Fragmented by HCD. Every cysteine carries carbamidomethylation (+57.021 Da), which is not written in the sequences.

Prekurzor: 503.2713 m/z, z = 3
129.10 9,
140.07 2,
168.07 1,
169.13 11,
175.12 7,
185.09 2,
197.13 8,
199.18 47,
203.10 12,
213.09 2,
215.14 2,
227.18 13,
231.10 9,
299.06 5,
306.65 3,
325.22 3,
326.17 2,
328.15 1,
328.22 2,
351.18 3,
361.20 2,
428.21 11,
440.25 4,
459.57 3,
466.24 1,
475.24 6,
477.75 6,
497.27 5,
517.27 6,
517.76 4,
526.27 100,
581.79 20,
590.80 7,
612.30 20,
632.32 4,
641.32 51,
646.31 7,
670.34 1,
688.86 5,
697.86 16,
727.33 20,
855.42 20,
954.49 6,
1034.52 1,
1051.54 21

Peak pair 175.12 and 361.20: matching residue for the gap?
Observed 186.08, residue mass 186.08, matched to tryptophan (W).

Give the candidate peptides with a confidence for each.
LLTEPVKDHNWR (prob. 99%)

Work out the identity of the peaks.
- int(PV-CO), 169.13
- y1, 175.12
- int(PV), 197.13
- a2, 199.18
- int(TE-CO), 203.10
- int(TE-H2O), 213.09
- int(LT), 215.14
- b2, 227.18
- int(TE), 231.10
- y4^2+, 306.65
- int(PVK), 325.22
- int(EPV), 326.17
- int(TEP), 328.15
- b3, 328.22
- y2, 361.20
- y6^2+, 428.21
- int(PVKD), 440.25
- y3, 475.24
- y7^2+, 477.75
- precursor-H2O^3+, 497.27
- y8-H2O^2+, 517.27
- y8-NH3^2+, 517.76
- y8^2+, 526.27
- y9-H2O^2+, 581.79
- y9^2+, 590.80
- y4, 612.30
- y10-H2O^2+, 632.32
- y10^2+, 641.32
- y11-H2O^2+, 688.86
- y11^2+, 697.86
- y5, 727.33
- y6, 855.42
- y7, 954.49
- y8-NH3, 1034.52
- y8, 1051.54

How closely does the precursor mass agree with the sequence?
Compared with the calculated m/z (503.2720), the error amounts to -1.5 ppm.

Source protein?
Tripartite motif-containing protein 16 (TRIM16, O95361), residues 118 to 129.

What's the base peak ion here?
At m/z 526.27 the ion is y8^2+, which denotes the last 8 residues (PVKDHNWR), charge 2+.

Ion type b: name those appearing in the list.
b2 and b3.